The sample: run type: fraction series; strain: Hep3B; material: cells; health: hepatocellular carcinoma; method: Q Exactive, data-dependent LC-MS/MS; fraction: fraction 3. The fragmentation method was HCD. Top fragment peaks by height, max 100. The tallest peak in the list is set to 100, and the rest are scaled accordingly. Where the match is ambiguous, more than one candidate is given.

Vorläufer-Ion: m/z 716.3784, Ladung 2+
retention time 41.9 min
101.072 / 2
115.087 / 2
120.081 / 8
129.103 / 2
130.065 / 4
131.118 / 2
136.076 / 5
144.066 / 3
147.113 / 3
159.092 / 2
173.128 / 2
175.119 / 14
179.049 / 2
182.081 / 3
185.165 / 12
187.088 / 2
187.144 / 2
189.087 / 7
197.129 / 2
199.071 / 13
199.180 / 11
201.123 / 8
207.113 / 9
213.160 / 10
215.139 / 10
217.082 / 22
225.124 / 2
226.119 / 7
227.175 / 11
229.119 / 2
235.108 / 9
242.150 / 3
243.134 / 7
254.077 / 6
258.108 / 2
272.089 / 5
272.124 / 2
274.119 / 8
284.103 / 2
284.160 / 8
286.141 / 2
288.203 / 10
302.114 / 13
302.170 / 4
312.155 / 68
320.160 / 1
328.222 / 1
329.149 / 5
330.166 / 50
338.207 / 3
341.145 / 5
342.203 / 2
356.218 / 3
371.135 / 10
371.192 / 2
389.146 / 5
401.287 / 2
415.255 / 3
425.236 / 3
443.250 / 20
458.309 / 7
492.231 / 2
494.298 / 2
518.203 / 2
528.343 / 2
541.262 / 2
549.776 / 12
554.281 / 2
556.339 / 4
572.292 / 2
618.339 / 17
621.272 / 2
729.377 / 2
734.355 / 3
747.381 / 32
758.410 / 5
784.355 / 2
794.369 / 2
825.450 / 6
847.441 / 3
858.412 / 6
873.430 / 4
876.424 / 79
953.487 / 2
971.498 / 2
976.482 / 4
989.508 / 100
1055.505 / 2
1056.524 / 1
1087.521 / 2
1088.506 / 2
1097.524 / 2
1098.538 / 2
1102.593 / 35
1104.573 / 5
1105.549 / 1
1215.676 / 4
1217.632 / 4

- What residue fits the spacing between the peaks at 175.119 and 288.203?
  Delta = 113.084; match: leucine or isoleucine (L/I) (residue mass 113.084).

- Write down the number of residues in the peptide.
  Number of residues: 12.

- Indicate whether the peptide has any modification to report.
  Yes, the peptide bears carbamidomethylation on C8.

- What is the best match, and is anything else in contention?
  DTLLLEEC(cam)GLLR [very strong]

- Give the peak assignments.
  175.119: y1, 288.203: y2, 401.287: y3, 458.309: y4, 618.339: y5, 747.381: y6, 876.424: y7, 989.508: y8, 1102.593: y9, 1215.676: y10, 217.082: b2, 330.166: b3, 443.250: b4, 556.339: b5, 729.377: y6-H2O, 858.412: y7-H2O, 971.498: y8-H2O, 199.071: b2-H2O, 312.155: b3-H2O, 425.236: b4-H2O, 189.087: a2, 302.170: a3, 415.255: a4, 528.343: a5, 187.144: int TL-CO, 197.129: int TL-H2O, 199.180: int LL-CO, 215.139: int TL, 225.124: int LE-H2O, 227.175: int LL, 243.134: int LE, 328.222: int TLL, 338.207: int LLE-H2O, 356.218: int LLE

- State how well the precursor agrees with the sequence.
  The mass error is -1.2 ppm, as the calculated m/z is 716.3792.

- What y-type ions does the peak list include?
  y1, y2, y3, y4, y5, y6, y7, y8, y9 and y10.

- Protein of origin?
  Catechol O-methyltransferase (COMT, P21964), residues 200 to 211.

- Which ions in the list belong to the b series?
  b2, b3, b4 and b5.